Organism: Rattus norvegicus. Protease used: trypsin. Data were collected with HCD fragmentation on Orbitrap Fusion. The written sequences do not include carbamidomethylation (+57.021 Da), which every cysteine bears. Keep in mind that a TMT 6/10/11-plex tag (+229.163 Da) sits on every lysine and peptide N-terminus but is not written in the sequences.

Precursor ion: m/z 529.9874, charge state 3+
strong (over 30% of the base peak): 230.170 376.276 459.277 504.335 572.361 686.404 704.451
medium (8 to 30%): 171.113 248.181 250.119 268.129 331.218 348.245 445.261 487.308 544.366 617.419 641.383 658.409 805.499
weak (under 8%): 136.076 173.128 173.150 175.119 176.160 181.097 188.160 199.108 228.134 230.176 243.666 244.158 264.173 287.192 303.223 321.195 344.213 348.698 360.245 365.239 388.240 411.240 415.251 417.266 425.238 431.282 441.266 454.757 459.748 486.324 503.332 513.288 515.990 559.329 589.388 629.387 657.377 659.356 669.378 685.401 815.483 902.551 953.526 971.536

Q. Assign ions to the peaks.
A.
686.404,b4
459.277,b2
504.335,y2
376.276,y1
572.361,b3
704.451,y4
230.170,tag ion
617.419,y3
487.308,y2-NH3
544.366,a3
658.409,a4
331.218,b1
171.113,internal-PT-CO
805.499,y5
431.282,a2
953.526,b7-H2O
486.324,y2-H2O
181.097,internal-PT-H2O
244.158,y2-NH3^2+
902.551,y6
199.108,internal-PT
441.266,b2-H2O
344.213,y4-NH3^2+
669.378,b4-NH3
971.536,b7
303.223,a1
228.134,internal-LN

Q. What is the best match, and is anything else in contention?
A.
  TQLNPTSLQK (0.99)